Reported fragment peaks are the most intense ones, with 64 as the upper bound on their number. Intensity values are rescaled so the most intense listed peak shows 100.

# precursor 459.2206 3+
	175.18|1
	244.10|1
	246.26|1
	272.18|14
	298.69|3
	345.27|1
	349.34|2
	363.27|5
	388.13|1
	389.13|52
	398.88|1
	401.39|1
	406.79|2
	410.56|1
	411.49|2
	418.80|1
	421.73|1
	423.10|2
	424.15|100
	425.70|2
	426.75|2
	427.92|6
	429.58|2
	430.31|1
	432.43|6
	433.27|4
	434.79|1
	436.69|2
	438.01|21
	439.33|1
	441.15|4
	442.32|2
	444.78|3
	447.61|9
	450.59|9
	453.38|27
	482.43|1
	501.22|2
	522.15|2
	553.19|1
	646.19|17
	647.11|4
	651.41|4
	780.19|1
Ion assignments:
| m/z | ion |
|---|---|
| 651.41 | y5 |
| 447.61 | y7 2+ |
| 298.69 | b3 2+ |
| 363.27 | b4 2+ |
| 427.92 | b5 2+ |
| 501.22 | b6 2+ |
| 453.38 | parent-H2O 3+ |
Proposed sequence: (tmt)-DHNEEM(ox)VTR (near certain)
Mods: a TMT 6/10/11-plex tag on the N-terminus and oxidation on M6
Formula: C52[13C]4H91N16[15N]O21S
Theoretical neutral mass: 1374.6401 Da
Precursor mass error: -0.1 ppm
Share of listed intensity explained: 17%
Bond coverage: 5 of 8
Order not shown by the fragments: D1-H2, V7-R9

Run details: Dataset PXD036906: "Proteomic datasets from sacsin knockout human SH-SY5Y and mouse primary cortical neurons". Derived from Mus musculus. The protein sample was treated with trypsin for digestion. Ions fragmented via CID. Fragment masses are of low resolution, good to about 0.5 m/z.